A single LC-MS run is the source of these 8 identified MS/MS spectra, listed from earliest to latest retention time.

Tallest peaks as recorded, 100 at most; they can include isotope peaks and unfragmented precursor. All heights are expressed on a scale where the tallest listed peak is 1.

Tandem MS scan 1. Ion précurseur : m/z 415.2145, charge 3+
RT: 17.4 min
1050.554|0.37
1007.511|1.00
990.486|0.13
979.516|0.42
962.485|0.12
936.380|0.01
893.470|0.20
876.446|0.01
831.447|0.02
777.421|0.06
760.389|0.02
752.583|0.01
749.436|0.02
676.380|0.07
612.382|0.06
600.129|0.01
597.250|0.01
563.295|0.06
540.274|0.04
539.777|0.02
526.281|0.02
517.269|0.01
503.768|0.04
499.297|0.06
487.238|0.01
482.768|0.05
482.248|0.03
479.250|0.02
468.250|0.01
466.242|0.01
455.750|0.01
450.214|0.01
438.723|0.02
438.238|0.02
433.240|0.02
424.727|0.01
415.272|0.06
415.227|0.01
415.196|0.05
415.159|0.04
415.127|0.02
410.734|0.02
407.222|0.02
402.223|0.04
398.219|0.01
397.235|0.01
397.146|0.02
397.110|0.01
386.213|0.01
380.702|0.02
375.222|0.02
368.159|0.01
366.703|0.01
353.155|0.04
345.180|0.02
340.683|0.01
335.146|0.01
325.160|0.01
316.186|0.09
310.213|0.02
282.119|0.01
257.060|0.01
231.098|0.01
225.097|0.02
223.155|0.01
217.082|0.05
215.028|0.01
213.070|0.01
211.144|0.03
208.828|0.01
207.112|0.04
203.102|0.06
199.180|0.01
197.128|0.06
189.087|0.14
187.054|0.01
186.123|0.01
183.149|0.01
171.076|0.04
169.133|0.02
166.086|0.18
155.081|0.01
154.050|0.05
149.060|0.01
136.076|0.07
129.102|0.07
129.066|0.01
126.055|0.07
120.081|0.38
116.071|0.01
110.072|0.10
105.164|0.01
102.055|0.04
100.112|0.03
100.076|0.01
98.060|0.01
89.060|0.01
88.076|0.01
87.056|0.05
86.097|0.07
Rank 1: TEHRRVNNAF
How sure: very strong, 99%
Alternative assignments: n/a
Mods: none | Calculated mass: 1242.6218 Da
Assigned peaks: y1 at 166.086 | b2 at 231.098 | b3 at 368.159 | b5++ at 340.683 | b7 at 893.470 | b8 at 1007.511 | b9++ at 539.777 | b7-NH3 at 876.446 | b7-H2O++ at 438.238 | b7-NH3++ at 438.723 | b8-NH3 at 990.486 | a2 at 203.102 | a8 at 979.516 | Imm-N at 87.056 | Imm-E at 102.055 | Imm-H at 110.072 | Imm-F at 120.081

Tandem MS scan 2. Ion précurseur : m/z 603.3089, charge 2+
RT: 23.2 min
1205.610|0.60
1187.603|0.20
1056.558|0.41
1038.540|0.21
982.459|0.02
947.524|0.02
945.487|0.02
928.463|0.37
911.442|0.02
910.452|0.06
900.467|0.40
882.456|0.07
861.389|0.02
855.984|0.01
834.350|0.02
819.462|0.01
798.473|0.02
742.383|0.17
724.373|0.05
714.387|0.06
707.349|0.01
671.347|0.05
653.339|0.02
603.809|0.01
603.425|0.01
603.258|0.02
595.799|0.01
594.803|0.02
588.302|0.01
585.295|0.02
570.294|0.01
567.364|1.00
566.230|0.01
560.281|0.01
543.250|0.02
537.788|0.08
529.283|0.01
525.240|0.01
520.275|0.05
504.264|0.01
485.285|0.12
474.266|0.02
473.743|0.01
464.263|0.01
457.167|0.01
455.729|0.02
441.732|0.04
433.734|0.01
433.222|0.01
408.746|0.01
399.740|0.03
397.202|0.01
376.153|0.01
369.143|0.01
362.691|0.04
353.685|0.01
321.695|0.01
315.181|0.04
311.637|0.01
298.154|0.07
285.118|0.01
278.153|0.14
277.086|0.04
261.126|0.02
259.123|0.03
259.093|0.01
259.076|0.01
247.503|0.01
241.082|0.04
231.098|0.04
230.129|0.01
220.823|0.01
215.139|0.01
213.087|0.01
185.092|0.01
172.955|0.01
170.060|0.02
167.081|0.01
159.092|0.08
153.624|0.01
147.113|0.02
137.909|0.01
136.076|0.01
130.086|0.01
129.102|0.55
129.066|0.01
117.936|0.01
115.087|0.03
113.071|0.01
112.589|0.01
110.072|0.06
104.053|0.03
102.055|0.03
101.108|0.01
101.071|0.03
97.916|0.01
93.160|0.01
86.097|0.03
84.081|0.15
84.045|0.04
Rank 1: EEQRKAWKM
How sure: very strong, 99%
Alternative assignments: n/a
Mods: none | Calculated mass: 1204.6023 Da
Assigned peaks: y2 at 278.153 | y6 at 819.462 | y7 at 947.524 | y7++ at 474.266 | b2 at 259.093 | b4 at 543.250 | b5 at 671.347 | b6 at 742.383 | b7 at 928.463 | b8 at 1056.558 | y2-NH3 at 261.126 | b2-H2O at 241.082 | b3-H2O at 369.143 | b4-H2O at 525.240 | b5-H2O at 653.339 | b6-H2O at 724.373 | b6-H2O++ at 362.691 | b7-H2O at 910.452 | b7-NH3 at 911.442 | b7-H2O++ at 455.729 | b8-H2O at 1038.540 | a1 at 102.055 | a2 at 231.098 | a6 at 714.387 | a7 at 900.467 | prec at 1205.610 | Imm-E-H2O at 84.045 | Imm-K-NH3 at 84.081 | Imm-Q at 101.071 | Imm-K at 101.108 | Imm-M at 104.053 | Imm-W at 159.092

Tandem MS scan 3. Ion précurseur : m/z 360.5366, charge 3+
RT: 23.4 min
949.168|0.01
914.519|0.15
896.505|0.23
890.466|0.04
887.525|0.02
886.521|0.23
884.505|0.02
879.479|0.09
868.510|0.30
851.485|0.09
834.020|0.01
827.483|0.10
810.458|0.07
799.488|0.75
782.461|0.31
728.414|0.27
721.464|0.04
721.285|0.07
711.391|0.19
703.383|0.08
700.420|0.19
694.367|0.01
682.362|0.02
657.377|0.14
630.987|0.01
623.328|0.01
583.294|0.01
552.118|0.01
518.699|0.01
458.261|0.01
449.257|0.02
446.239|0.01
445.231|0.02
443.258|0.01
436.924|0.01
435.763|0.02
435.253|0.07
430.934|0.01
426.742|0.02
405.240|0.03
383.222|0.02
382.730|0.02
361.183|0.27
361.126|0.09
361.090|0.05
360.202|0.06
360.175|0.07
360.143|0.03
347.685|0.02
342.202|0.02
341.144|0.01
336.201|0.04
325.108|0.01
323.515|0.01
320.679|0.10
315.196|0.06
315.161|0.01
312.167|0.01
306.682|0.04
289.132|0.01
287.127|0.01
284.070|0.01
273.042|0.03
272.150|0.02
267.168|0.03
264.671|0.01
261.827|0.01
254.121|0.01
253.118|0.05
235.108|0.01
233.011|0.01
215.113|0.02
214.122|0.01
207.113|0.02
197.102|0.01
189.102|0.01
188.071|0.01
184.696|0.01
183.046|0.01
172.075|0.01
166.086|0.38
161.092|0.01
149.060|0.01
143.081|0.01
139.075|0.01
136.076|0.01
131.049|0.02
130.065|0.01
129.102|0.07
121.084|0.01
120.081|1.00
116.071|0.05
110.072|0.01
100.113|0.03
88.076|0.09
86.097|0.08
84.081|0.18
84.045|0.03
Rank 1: KSRREAVSF
How sure: very strong, 99%
Alternative assignments: n/a
Mods: none | Calculated mass: 1078.5883 Da
Assigned peaks: y1 at 166.086 | y2 at 253.118 | b4++ at 264.671 | b5 at 657.377 | b6 at 728.414 | b7 at 827.483 | b8 at 914.519 | y2-H2O at 235.108 | b5-NH3++ at 320.679 | b6-NH3 at 711.391 | b7-NH3 at 810.458 | b7-H2O++ at 405.240 | b8-H2O at 896.505 | a6 at 700.420 | a7 at 799.488 | a8 at 886.521 | Imm-E-H2O at 84.045 | Imm-K-NH3 at 84.081 | Imm-F at 120.081 | Imm-F M+1 at 121.084 | y2 M+1 at 254.121 | a8 M+1 at 887.525

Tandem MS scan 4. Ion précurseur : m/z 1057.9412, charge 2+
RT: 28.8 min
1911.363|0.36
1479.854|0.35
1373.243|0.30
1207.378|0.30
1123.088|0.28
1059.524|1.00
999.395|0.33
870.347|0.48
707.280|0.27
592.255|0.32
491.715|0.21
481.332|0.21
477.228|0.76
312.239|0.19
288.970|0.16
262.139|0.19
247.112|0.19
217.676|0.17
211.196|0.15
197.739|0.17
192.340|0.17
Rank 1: M(+15.99)VNNGHSFNVEYDDSQDK
How sure: strong, 90%
Alternative assignments: n/a
Mods: oxidation on M1 | Calculated mass: 2113.8647 Da
Assigned peaks: y2 at 262.139 | y4 at 477.228 | y5 at 592.255 | y6 at 707.280 | y7 at 870.347 | y8 at 999.395 | b2 at 247.112

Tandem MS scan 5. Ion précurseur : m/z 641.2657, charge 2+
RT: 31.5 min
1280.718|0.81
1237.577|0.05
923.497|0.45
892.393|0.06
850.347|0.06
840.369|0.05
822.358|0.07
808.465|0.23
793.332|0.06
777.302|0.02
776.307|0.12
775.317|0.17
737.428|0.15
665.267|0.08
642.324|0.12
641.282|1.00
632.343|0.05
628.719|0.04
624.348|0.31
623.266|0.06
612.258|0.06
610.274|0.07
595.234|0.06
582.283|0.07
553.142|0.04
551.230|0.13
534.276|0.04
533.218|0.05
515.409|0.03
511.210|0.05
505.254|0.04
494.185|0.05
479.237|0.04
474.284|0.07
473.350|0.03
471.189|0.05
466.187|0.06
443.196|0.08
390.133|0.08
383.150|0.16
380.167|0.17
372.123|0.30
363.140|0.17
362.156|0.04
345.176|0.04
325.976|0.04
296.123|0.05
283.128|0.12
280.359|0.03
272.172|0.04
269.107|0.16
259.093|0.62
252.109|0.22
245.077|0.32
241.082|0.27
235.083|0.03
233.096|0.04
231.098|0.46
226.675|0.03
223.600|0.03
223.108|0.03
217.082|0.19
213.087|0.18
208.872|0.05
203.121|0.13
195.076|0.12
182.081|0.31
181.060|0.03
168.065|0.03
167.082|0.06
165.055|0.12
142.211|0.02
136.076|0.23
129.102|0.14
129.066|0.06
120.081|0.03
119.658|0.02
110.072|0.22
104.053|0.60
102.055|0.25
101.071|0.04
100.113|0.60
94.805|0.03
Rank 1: EEMVQNHMTY
How sure: very strong, 99%
Alternative assignments: n/a
Mods: none | Calculated mass: 1280.5166 Da
Assigned peaks: y1 at 182.081 | y2 at 283.128 | y4 at 551.230 | y5 at 665.267 | y6 at 793.332 | y7 at 892.393 | b2 at 259.093 | b3 at 390.133 | y4-H2O at 533.218 | y6-H2O at 775.317 | y6-NH3 at 776.307 | b2-H2O at 241.082 | b3-H2O at 372.123 | b4-H2O at 471.189 | b7-H2O at 850.347 | a1 at 102.055 | a2 at 231.098 | int. QNH at 380.167 | int. NHM at 383.150 | int. VQNH at 479.237 | int. QNHM at 511.210 | Imm-Q at 101.071 | Imm-M at 104.053 | Imm-H at 110.072 | Imm-Y at 136.076
Probable second peptide in the scan: DEIDAIGTKRY (2+, m/z 640.83): b2 at 245.077 | y5 at 624.348 | y6 at 737.428 | y7 at 808.465 | y8 at 923.497

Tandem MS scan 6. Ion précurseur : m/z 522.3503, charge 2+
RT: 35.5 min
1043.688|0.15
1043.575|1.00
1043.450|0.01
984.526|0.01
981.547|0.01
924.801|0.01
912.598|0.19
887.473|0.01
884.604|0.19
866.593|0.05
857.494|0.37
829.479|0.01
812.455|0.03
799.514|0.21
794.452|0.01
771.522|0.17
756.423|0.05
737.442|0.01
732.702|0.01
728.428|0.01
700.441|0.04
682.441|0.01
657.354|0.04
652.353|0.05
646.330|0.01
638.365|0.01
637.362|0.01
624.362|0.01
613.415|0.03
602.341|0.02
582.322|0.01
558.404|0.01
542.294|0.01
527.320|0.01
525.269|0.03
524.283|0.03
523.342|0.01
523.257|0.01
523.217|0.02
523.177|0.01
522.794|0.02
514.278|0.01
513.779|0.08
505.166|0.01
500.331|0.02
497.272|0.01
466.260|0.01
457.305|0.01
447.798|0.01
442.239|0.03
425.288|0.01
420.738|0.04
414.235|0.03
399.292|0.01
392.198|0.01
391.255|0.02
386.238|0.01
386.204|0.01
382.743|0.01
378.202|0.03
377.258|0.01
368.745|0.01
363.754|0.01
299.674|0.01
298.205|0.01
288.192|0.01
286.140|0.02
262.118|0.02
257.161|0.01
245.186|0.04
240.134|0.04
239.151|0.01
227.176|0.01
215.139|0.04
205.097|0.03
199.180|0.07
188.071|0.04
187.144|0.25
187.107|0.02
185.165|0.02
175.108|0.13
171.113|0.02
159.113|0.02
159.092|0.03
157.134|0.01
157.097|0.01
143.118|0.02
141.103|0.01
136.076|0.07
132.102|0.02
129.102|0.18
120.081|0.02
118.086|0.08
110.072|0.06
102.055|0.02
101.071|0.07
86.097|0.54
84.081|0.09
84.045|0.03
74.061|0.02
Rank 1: RSKKLSVLI
How sure: very strong, 98%
Alternative assignments: n/a
Mods: none | Calculated mass: 1042.6863 Da
Assigned peaks: y1 at 132.102 | y2 at 245.186 | b4 at 500.331 | b5 at 613.415 | b6 at 700.441 | b7 at 799.514 | b8 at 912.598 | y2-H2O at 227.176 | b5-H2O++ at 298.205 | b6-H2O at 682.441 | b7-H2O++ at 391.255 | b8-H2O++ at 447.798 | a7 at 771.522 | a8 at 884.604 | prec at 1043.688 | Imm-K-NH3 at 84.081 | Imm-L/I at 86.097

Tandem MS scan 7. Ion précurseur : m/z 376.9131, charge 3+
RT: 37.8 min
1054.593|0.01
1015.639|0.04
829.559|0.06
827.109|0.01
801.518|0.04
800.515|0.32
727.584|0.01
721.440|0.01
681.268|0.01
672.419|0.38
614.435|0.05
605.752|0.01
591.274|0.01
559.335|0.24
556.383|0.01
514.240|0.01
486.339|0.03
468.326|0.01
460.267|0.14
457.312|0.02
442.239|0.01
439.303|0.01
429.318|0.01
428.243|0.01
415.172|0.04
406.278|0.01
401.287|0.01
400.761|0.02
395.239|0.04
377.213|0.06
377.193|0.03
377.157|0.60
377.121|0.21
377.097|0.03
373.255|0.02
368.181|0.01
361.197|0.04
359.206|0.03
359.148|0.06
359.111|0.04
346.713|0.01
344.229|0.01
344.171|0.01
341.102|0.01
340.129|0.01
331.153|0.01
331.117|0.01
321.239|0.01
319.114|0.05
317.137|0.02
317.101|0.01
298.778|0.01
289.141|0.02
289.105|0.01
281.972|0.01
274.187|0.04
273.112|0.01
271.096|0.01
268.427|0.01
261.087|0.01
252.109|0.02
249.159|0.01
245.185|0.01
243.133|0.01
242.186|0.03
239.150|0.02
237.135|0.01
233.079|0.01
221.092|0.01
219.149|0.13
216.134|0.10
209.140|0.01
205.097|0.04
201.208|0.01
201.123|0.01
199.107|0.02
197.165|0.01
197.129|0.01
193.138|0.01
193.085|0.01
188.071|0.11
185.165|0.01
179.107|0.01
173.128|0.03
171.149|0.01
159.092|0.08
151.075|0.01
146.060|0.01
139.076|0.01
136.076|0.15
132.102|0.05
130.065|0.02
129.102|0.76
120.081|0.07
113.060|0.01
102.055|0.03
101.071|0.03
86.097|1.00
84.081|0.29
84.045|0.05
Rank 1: LSKKLVVRW
How sure: very strong, 99%
Alternative assignments: n/a
Mods: none | Calculated mass: 1127.7179 Da
Assigned peaks: y1 at 205.097 | y2 at 361.197 | y3 at 460.267 | y4 at 559.335 | y5 at 672.419 | y6 at 800.515 | y6++ at 400.761 | y8 at 1015.639 | b2 at 201.123 | b4 at 457.312 | y2-NH3 at 344.171 | b4-H2O at 439.303 | a2 at 173.128 | a4 at 429.318 | int. SK at 216.134 | int. KL at 242.186 | int. SKK at 344.229 | int. LVVR at 468.326 | Imm-K-NH3 at 84.081 | Imm-L/I at 86.097 | Imm-W at 159.092 | y6 M+1 at 801.518

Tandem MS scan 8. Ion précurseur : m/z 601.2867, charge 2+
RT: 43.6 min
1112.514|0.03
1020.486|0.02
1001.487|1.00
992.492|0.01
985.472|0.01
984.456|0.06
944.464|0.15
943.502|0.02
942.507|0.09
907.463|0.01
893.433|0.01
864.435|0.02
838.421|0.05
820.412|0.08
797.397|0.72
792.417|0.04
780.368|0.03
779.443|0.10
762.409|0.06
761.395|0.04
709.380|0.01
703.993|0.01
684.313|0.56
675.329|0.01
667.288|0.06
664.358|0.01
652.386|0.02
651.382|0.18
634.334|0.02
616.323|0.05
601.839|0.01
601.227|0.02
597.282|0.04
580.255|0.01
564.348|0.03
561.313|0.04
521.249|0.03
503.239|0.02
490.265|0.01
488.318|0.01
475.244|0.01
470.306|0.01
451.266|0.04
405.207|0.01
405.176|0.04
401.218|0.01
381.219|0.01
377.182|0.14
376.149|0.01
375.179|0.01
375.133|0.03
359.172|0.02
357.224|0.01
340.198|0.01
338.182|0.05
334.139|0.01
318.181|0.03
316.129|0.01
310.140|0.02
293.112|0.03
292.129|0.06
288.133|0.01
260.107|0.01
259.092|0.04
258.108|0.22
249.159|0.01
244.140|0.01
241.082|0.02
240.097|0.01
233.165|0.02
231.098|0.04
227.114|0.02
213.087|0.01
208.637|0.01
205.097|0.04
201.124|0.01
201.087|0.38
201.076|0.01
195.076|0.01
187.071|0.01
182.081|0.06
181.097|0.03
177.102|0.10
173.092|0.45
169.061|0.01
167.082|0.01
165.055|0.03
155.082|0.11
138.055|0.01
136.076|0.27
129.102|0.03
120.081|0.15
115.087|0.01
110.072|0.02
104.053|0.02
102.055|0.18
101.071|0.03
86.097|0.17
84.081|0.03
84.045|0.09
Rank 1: AEGFISRMQY
How sure: very strong, 99%
Alternative assignments: n/a
Mods: none | Calculated mass: 1200.5597 Da
Assigned peaks: y1 at 182.081 | y2 at 310.140 | y4 at 597.282 | y5 at 684.313 | y6 at 797.397 | y7 at 944.464 | y8 at 1001.487 | b2 at 201.087 | b3 at 258.108 | b4 at 405.176 | b7 at 761.395 | b9 at 1020.486 | y2-H2O at 292.129 | y2-NH3 at 293.112 | y4-NH3 at 580.255 | y5-NH3 at 667.288 | y6-NH3 at 780.368 | y8-NH3 at 984.456 | y9-H2O at 1112.514 | b3-H2O at 240.097 | a2 at 173.092 | a4 at 377.182 | a9 at 992.492 | int. EG-H2O at 169.061 | int. GF-CO at 177.102 | int. EG at 187.071 | int. IS at 201.124 | int. GF at 205.097 | int. SR at 244.140 | int. MQ at 260.107 | int. EGF-H2O at 316.129 | int. GFI at 318.181 | int. EGF at 334.139 | int. ISR at 357.224 | int. SRM at 375.179 | int. SRMQ at 503.239 | Imm-E-H2O at 84.045 | Imm-L/I at 86.097 | Imm-Q at 101.071 | Imm-E at 102.055 | Imm-M at 104.053 | Imm-F at 120.081 | Imm-Y at 136.076
Probable second peptide in the scan: EEYQSLIRY (2+, m/z 600.80): b2 at 259.092 | y2 at 338.182 | y3 at 451.266 | y4 at 564.348 | y5 at 651.382 | y6 at 779.443 | y7 at 942.507

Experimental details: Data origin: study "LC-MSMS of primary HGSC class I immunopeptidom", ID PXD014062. The material is from Homo sapiens. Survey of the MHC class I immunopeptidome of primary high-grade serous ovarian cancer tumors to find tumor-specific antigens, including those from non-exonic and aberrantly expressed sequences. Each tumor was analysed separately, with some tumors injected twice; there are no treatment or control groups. Sample conditions: material: ovarian tumor tissue; clinical group: high-grade serous ovarian carcinoma; extract: MHC class I immunoprecipitated peptides (W6/32). The peptides were analyzed without enzymatic digestion. The instrument used was Q Exactive HF.